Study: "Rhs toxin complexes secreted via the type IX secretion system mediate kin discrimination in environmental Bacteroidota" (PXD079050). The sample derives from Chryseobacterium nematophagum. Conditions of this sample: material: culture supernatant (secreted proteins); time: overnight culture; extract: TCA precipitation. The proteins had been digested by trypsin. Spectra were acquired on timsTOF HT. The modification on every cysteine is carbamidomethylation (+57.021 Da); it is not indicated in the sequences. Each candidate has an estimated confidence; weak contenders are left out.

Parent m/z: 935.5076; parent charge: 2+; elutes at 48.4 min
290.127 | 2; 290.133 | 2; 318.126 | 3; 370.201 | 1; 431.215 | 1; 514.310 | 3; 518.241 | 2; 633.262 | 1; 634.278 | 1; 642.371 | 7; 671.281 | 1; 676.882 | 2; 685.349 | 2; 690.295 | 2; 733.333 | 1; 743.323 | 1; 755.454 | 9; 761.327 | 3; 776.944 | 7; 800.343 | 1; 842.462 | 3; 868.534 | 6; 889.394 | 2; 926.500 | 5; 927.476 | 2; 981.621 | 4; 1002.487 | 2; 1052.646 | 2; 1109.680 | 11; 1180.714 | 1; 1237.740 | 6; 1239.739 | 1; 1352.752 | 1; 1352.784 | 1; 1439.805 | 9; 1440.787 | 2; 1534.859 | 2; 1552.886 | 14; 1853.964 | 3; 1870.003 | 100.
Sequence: WMLSDGAGALLLQNKPR
Conf.: 99%
PTMs: none
Mass error: +4.0 ppm
Intensity explained: 93%
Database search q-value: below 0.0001
Stretches of unproven order: N14-R17
Interpreted peaks: a2 = 290.133, b2 = 318.126, b3 = 431.215, y4 = 514.310, b4 = 518.241, b5 = 633.262, y5 = 642.371, y13++ = 676.882, b6 = 690.295, a7 = 733.333, b7-H2O = 743.323, y6 = 755.454, b7 = 761.327, y15++ = 776.944, b8-H2O = 800.343, y16++ = 842.462, y7 = 868.534, b9 = 889.394, parent-H2O++ = 926.500, y8 = 981.621, b10 = 1002.487, y9 = 1052.646, y10 = 1109.680, y11 = 1180.714, y12 = 1237.740, y13 = 1352.752, y14 = 1439.805, y15-H2O = 1534.859, y15 = 1552.886, parent = 1870.003